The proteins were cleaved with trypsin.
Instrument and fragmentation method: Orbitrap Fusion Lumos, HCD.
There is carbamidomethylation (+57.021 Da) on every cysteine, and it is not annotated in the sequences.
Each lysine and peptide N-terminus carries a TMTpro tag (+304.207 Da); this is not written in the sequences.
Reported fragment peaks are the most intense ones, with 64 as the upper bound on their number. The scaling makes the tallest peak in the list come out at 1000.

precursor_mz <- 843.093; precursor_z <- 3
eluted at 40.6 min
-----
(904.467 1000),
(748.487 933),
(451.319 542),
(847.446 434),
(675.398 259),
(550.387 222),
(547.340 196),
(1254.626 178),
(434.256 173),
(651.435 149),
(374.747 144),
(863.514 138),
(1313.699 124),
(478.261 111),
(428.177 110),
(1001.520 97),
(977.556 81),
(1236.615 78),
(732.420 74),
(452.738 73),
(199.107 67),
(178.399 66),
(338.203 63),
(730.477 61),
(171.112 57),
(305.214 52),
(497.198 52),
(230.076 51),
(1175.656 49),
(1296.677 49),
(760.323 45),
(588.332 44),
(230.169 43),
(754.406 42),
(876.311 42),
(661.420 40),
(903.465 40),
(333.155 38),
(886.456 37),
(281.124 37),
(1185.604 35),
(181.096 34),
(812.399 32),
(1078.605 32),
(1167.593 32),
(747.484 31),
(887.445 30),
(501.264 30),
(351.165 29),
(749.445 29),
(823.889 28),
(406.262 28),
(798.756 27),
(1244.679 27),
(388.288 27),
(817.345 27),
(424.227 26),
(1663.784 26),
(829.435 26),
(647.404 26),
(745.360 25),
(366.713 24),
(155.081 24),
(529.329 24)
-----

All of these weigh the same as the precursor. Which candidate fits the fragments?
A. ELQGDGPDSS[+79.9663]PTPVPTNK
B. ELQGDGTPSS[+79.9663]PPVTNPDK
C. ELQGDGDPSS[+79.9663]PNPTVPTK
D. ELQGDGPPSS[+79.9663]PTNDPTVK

Select D (ELQGDGPPSS[+79.9663]PTNDPTVK).

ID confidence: 0.95
Assigned peaks:
mz,ion
155.081,internal GP
171.112,internal PT-28
181.096,internal PT-18
199.107,internal PT
230.076,internal ND
305.214,tag ion
374.747,y4(2+)
406.262,a1
428.177,internal PTND
434.256,b1
451.319,y1
529.329,b2-18
547.340,b2
550.387,y2
588.332,y8(2+)
647.404,a3
651.435,y3
675.398,b3
730.477,y4-18
732.420,b4
748.487,y4
812.399,y12(2+)
829.435,b5-18
847.446,b5
863.514,y5
886.456,b6-18
887.445,b6-17
904.467,b6
977.556,y6
1001.520,b7
1078.605,y7
1167.593,b9-18
1175.656,y8
1185.604,b9
1244.679,y9-98
1254.626,b10-98
1663.784,y13-17